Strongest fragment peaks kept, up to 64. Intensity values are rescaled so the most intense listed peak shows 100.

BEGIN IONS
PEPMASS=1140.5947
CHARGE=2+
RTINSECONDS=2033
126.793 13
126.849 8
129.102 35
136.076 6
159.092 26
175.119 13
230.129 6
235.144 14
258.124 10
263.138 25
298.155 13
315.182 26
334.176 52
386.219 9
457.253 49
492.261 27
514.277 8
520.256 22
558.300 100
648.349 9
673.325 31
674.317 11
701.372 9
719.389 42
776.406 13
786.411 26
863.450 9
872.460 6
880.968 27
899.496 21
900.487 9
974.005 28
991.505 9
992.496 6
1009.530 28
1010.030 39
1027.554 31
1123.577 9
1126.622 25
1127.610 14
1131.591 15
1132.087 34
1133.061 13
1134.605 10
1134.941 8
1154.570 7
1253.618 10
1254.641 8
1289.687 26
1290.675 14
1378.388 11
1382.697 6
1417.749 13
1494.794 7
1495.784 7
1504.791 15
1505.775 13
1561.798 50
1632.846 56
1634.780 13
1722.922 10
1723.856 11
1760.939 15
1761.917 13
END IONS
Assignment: YVAWKAGSQYVQLLDTPANR
Match probability: 0.99
Molecular formula: C104H158N28O30
Backbone bonds with an ion: 16 of 19
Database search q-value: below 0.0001
Protein match: Tetratricopeptide TPR_2 repeat protein (Amuc_0544, B2UP12)
Residues: 1010-1029
Species: Akkermansia muciniphila
Measured neutral mass: 2279.175 Da
Order not fixed by the main ion series: Y1-V2, P17-N19
Peak labels: y5 at 558.300, y15 at 1632.846, b3 at 334.176, y14 at 1561.798, y4 at 457.253, b6 at 719.389, y18^2 isotope at 1010.030, precursor-NH3^2 at 1132.087, y9 at 1027.554, y6 at 673.325, y17^2 at 974.005, y18^2 at 1009.530, y16^2 at 880.968, a4 at 492.261, internal-WK at 315.182, y7 at 786.411, y11 at 1289.687, imm W at 159.092, y10 at 1126.622, b2 at 263.138, b4 at 520.256, y8 at 899.496, y16 at 1760.939, y13 at 1504.791, precursor-H2O^2 at 1131.591, a2 at 235.144, y1 at 175.119, y12 at 1417.749, b7 at 776.406, internal-AW at 258.124, b11 at 1253.618, b5 at 648.349, b9 at 991.505, b6-H2O at 701.372, b8 at 863.450, internal-AWK at 386.219, b13 isotope at 1495.784, b10 at 1154.570, b13 at 1494.794, y16-NH3^2 at 872.460, imm Y at 136.076, internal-AW-CO at 230.129

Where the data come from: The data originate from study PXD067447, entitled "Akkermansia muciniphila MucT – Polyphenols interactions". Organism of origin: Akkermansia muciniphila ATCC BAA-835. The sample: strain: MucT (ATCC BAA-835); material: cells; medium: basal medium; treatment: vehicle control; time: 21 h. Protein digestion was performed with trypsin. The mass spectrometer used was Orbitrap Exploris 480, with HCD as the fragmentation method.